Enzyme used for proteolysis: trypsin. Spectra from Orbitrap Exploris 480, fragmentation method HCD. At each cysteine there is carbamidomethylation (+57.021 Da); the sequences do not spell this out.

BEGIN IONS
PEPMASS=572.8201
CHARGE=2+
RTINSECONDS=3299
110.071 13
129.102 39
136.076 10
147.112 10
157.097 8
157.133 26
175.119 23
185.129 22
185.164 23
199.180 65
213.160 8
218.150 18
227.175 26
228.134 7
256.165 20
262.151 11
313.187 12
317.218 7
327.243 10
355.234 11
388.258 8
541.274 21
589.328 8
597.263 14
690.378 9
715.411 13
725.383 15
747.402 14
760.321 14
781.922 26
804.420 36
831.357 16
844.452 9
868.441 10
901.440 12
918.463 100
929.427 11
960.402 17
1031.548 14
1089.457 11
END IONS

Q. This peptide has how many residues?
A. The peptide is 11 residues long.

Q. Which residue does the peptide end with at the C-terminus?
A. Arginine (R)

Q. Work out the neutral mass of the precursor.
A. 1143.626 Da, where the mass equals 2 times (m/z − 1.00728).

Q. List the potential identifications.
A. ILNGGTEAITR
Chance of being right: 99%

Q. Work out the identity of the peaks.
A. {"y1": 175.119, "a2": 199.180, "b2": 227.175, "int. LN": 228.134, "y5": 589.328, "y6": 690.378, "y7": 747.402, "y8": 804.420, "y9-NH3": 901.440, "y9": 918.463, "y10": 1031.548}
Another precursor seems to contribute: ALEAYYGDSR [z=2] - b2 185.129, y2 262.151, y5 597.263, y6 760.321, y7 831.357, y8 960.402